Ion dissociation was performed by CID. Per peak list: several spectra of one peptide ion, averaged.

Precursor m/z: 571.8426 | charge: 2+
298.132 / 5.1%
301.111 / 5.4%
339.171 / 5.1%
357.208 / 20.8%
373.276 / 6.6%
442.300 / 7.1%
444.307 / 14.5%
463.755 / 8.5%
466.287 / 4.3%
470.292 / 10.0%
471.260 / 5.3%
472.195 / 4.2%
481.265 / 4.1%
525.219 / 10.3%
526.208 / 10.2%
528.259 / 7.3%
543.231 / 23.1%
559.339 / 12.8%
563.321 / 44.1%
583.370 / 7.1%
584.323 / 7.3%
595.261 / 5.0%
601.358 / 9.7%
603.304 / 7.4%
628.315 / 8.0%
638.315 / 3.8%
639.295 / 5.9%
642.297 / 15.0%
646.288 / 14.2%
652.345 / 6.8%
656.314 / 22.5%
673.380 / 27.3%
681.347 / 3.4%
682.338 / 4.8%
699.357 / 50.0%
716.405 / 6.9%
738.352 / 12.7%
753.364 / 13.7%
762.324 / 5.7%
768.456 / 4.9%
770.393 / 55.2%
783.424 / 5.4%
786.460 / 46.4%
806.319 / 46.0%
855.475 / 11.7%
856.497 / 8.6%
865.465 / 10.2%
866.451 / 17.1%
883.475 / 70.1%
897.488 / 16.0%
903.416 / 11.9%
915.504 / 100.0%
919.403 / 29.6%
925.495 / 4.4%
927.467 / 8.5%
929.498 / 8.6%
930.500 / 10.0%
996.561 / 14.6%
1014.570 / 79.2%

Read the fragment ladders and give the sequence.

Precursor (2+) at m/z 571.8426: neutral mass 1141.671 Da.

y-ion ladder, read starting at the C-terminus, from H2O plus a proton (19.018):
y 373.276: +354.258 = a stretch of undetermined residues
y 444.307: +71.031 = A
y 559.339: +115.032 = D
y 673.380: +114.041 = N
y 786.460: +113.080 = L/I
y 915.504: +129.044 = E
y 1014.570: +99.066 = V
Whole peptide (MH+) minus the last y ion: 128.11 = K

b ladder (N-terminus first), start = proton (1.007):
b 357.208: +356.201 = a stretch of undetermined residues
b 470.292: +113.084 = L/I
b 699.357: +229.065 = possibly D + N (order not shown)
b 770.393: +71.036 = A
b 883.475: +113.082 = L/I
b 996.561: +113.086 = L/I
Beyond the last b ion, up to the whole peptide (MH+, less water): 128.11 = K

The assignment is KVELNDALIK, and calculation gives its mass as 1141.671 Da. The masses do not tell L from I, so that choice is not read from the ladders.

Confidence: 99%
Annotated peaks: internal-NDA at 301.11, b3 at 357.21, y3 at 373.28, a4 at 442.30, y4 at 444.31, b4 at 470.29, internal-ELND at 472.20, y5 at 559.34, precursor-NH3++ at 563.32, y6 at 673.38, b6-H2O at 681.35, b6-NH3 at 682.34, b6 at 699.36, b7-NH3 at 753.36, y7-H2O at 768.46, b7 at 770.39, y7 at 786.46, a8 at 855.48, b8-H2O at 865.47, b8-NH3 at 866.45, b8 at 883.48, y8-H2O at 897.49, y8 at 915.50, b9 at 996.56, y9 at 1014.57